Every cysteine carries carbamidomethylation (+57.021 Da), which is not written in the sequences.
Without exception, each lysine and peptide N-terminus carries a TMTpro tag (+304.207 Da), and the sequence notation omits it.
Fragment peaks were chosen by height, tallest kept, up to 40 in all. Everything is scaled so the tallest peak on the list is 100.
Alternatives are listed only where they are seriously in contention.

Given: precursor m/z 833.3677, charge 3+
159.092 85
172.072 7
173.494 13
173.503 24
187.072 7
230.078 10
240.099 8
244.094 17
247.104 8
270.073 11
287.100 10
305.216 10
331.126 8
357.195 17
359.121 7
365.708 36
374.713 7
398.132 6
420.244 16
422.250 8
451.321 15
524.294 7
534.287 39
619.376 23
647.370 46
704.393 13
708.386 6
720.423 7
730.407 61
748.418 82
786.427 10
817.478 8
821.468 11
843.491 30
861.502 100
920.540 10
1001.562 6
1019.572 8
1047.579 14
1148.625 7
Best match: DNLTLWTSDQQDDDGGEGNN (0.90)
Mods: only the fixed ones
Chemical formula: C95[13C]7H153N27[15N]2O44
Calculated mass: 2497.0802 Da
Error: +0.4 ppm
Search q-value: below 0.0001
Protein: 14-3-3 protein gamma (Ywhag, P61982)
Precursor neutral mass: 2497.081 Da
Residues the ladder does not order: S8-G18
Explained peaks: 159.092 Imm-W | 172.072 int GN | 187.072 int GE | 230.078 y2-NH3+ | 244.094 int DQ | 247.104 y2+ | 287.100 y3-NH3+ | 305.216 tag ion | 331.126 int SDQ | 359.121 int QDD | 420.244 b1+ | 534.287 b2+ | 619.376 a3+ | 647.370 b3+ | 720.423 a4+ | 730.407 b4-H2O+ | 748.418 b4+ | 843.491 b5-H2O+ | 861.502 b5+ | 1047.579 b6+ | 1148.625 b7+

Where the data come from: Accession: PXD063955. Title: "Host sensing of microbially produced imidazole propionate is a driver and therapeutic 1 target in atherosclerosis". Sample from Mus musculus. Protease for the digest: trypsin. Setup: Orbitrap Fusion, HCD.